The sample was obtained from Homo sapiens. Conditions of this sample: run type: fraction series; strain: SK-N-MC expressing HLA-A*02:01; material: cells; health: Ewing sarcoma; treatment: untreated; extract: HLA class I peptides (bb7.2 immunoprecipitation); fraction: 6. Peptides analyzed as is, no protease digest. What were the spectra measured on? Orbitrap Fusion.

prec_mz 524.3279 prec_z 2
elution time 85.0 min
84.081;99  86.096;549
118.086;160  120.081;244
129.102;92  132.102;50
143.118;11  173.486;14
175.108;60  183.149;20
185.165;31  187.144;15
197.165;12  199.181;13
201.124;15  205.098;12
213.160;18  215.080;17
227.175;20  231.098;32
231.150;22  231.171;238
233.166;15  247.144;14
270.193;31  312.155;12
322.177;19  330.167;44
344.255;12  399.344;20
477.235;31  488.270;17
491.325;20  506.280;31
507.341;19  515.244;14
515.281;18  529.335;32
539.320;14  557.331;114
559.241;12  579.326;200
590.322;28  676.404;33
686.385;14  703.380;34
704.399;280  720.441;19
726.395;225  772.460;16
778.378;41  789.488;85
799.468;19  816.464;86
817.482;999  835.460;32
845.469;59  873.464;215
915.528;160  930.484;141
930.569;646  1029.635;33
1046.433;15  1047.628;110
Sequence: KVTEVFILV
Est. probability: 0.98
Other contenders: none close
PTMs: none | Calculated monoisotopic mass: 1046.6376 Da | Mass error: +3.5 ppm | Share of listed intensity explained: 66% | Backbone bonds with an ion: 4 of 8 | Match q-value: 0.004 | Neutral mass: 1046.641 Da
Labelled peaks: 84.081 immonium K-NH3, 86.096 immonium L/I, 118.086 y1, 120.081 immonium F, 199.181 internal-IL-CO, 201.124 internal-VT, 213.160 y2-H2O, 227.175 internal-IL, 231.098 internal-TE, 231.171 y2, 247.144 internal-VF, 312.155 internal-VTE-H2O, 330.167 internal-VTE, 344.255 y3, 477.235 internal-TEVF, 491.325 y4, 529.335 a5, 539.320 b5-H2O, 557.331 b5, 676.404 a6, 686.385 b6-H2O, 704.399 b6, 789.488 a7, 799.468 b7-H2O, 817.482 b7, 930.569 b8
Probably mixed in: RLPPDFFGV (2+), giving 175.108 y2, 270.193 b2, 322.177 y3, 579.326 b5, 726.395 b6, 778.378 y7, 873.464 b7, 930.484 b8